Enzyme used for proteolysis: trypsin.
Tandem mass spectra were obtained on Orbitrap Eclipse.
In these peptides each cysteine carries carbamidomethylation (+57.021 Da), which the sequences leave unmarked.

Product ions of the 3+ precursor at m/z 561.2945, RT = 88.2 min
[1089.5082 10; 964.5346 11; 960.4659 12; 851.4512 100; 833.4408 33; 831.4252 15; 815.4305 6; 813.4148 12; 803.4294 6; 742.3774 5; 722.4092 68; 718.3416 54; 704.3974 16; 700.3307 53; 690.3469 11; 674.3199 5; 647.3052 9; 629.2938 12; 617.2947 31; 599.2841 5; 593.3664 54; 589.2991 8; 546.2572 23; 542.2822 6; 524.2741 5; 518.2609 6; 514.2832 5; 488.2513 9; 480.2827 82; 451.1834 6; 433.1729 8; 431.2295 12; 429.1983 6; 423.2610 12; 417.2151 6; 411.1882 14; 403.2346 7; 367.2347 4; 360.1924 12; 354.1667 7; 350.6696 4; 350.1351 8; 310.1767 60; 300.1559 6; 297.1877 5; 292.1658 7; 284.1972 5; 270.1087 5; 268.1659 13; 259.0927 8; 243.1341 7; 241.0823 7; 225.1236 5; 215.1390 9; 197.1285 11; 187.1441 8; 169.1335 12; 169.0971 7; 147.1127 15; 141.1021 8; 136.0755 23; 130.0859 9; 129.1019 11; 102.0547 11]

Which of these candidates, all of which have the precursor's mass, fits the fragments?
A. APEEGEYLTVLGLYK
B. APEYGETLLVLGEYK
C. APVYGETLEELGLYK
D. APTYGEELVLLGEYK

The peptide is APVYGETLEELGLYK (C).

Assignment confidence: 95%
Peak annotations: {"y7": 851.4512, "y4": 480.2827, "y6": 722.4092, "y2": 310.1767, "b7": 718.3416, "y5": 593.3664, "b7-H2O": 700.3307, "y7-H2O": 833.4408, "b6": 617.2947, "int(PVYGE)": 546.2572, "Y immonium": 136.0755, "y6-H2O": 704.3974, "y1": 147.1127, "b8": 831.4252, "b3": 268.1659, "b8-H2O": 813.4148, "b9": 960.4659, "b4": 431.2295, "y3": 423.2610, "int(PVY)": 360.1924, "int(PV-CO)": 169.1335, "int(PV)": 197.1285, "E immonium": 102.0547, "y8": 964.5346, "a7": 690.3469, "y1-H2O": 129.1019, "b10": 1089.5082, "b5": 488.2513, "int(TL)": 215.1390, "y1-NH3": 130.0859, "int(PVYGET)": 647.3052, "int(TL-CO)": 187.1441, "int(EE)": 259.0927, "y10-NH3++": 589.2991, "a2": 141.1021, "int(YGE)": 350.1351, "int(EE-H2O)": 241.0823, "y2-H2O": 292.1658, "a4": 403.2346, "int(LE)": 243.1341, "b2": 169.0971, "int(EELG)": 429.1983, "int(YGET)": 451.1834, "int(PVYG)": 417.2151, "int(ELG)": 300.1559, "a8": 803.4294, "int(LE-H2O)": 225.1236, "int(LGL)": 284.1972, "b6-H2O": 599.2841, "y5++": 297.1877}